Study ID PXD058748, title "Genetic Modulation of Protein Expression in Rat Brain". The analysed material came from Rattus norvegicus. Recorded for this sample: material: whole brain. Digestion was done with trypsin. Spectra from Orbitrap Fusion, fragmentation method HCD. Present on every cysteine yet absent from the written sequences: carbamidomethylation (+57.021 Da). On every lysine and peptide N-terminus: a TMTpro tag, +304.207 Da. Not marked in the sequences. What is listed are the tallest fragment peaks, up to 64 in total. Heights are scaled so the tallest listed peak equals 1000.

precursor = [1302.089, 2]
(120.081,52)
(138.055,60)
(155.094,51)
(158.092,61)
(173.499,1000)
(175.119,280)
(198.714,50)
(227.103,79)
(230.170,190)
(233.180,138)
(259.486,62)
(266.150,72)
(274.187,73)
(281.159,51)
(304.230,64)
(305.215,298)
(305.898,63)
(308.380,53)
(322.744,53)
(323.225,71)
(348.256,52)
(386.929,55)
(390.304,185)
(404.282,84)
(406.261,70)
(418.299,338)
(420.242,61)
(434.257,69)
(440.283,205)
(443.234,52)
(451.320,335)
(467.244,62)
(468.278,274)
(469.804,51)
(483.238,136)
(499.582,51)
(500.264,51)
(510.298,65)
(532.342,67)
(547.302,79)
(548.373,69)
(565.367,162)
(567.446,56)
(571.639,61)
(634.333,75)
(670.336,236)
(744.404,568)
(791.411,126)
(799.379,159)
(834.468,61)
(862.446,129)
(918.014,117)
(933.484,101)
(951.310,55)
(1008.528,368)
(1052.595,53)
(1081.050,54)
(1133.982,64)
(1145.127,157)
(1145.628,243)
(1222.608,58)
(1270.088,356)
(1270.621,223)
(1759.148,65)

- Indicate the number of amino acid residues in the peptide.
  Its length is 19 residues.

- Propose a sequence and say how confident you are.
  YSDETGNM(+15.99)DFDNFISCLVR (near certain)

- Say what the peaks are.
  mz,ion
120.08,imm(F)
158.09,y1-NH3
175.12,y1
274.19,y2
305.22,cleaved tag
440.28,a1
468.28,b1
547.30,y4
634.33,y5
670.34,b3
799.38,b4
1008.53,y8
1270.09,parent-CH4SO++
1270.62,y10

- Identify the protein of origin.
  Calpain small subunit 1 (Capns1, Q64537), residues 219 to 237; number of other genes with the same peptide: 1.

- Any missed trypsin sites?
  The peptide contains none.